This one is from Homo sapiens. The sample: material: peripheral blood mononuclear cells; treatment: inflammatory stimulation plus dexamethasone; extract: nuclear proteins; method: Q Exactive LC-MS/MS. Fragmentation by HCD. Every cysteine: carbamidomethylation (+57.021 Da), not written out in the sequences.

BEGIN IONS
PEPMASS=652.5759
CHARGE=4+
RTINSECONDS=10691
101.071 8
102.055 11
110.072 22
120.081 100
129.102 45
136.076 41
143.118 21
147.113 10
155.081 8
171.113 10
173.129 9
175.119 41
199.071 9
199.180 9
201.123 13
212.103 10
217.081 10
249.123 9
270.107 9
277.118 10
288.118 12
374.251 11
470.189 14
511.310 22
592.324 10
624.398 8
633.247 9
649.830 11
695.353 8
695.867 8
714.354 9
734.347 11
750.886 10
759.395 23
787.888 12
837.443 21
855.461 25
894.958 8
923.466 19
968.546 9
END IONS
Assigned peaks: 175.119: y1, 374.251: y3, 511.310: y4, 624.398: y5, 855.461: y7, 968.546: y8, 592.324: y10++, 649.830: y11++, 714.354: y12++, 787.888: y13++, 288.118: b3, 270.107: b3-H2O, 470.189: b5-H2O, 633.247: b6-H2O, 102.055: a1, 143.118: internal GL-CO, 171.113: internal GL, 199.071: internal SE-H2O, 217.081: internal SE, 249.123: internal FE-CO, 277.118: internal FE, 110.072: imm(H), 120.081: imm(F), 136.076: imm(Y)
Matches:
- EASEAYLVGLFEDTNLCAIHAKR (98%)
Modifications: only the fixed ones; Calculated mass: 2606.2799 Da; Backbone bonds with an ion: 11 of 22; Stretches of unproven order: E1-S3, E4-L10, T14-N15, C17-A18, A21-K22